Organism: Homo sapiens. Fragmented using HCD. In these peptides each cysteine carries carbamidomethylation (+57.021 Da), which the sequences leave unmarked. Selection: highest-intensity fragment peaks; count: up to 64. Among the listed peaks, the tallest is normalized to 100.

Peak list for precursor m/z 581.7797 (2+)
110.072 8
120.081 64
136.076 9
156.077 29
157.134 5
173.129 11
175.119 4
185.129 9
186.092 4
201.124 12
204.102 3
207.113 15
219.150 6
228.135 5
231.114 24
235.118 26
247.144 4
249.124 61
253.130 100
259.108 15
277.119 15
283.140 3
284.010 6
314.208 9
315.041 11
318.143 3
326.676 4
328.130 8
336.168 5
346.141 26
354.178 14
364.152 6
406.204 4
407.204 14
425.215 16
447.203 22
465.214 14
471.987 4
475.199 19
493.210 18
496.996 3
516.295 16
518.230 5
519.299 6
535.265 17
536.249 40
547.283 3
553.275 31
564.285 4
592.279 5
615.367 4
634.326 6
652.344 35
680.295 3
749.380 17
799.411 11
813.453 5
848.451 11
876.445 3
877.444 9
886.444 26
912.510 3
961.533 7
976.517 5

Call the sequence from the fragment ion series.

From precursor m/z 581.7797 and charge 2+, the neutral mass comes to 1161.545 Da.

We read the y series from the C-terminus, starting from water plus a proton (19.018):
y1 156.077: +137.059 = H
y2 253.130: +97.053 = P
y3 354.178: +101.048 = T
y4 425.215: +71.037 = A
y5 553.275: +128.060 = Q
y6 652.344: +99.069 = V
y7 799.411: +147.067 = F
y8 886.444: +87.033 = S
Last y ion to whole peptide (MH+): 276.11 = a mass that would fit E + F

b series read N-terminus first; origin at a proton (1.007):
b2 277.119: +276.112 = a mass that would fit E + F
b3 364.152: +87.033 = S

From these steps alone: [276.112 Da]SFVQATPH.

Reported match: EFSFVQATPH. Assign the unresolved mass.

276.112 Da is EF, whose residues add up to 276.111.
Its calculated mass is 1161.545 Da, and the precursor gives 1161.545.

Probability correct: 0.99
Peak annotations: 110.072 -> Imm-H; 120.081 -> Imm-F; 156.077 -> y1; 219.150 -> internal-FV-CO; 228.135 -> internal-VQ; 235.118 -> y2-H2O; 247.144 -> internal-FV; 249.124 -> a2; 253.130 -> y2; 259.108 -> b2-H2O; 277.119 -> b2; 326.676 -> y6(2+); 336.168 -> y3-H2O; 346.141 -> b3-H2O; 354.178 -> y3; 364.152 -> b3; 407.204 -> y4-H2O; 425.215 -> y4; 493.210 -> b4-H2O; 535.265 -> y5-H2O; 536.249 -> y5-NH3; 553.275 -> y5; 592.279 -> b5-H2O; 634.326 -> y6-H2O; 652.344 -> y6; 799.411 -> y7; 886.444 -> y8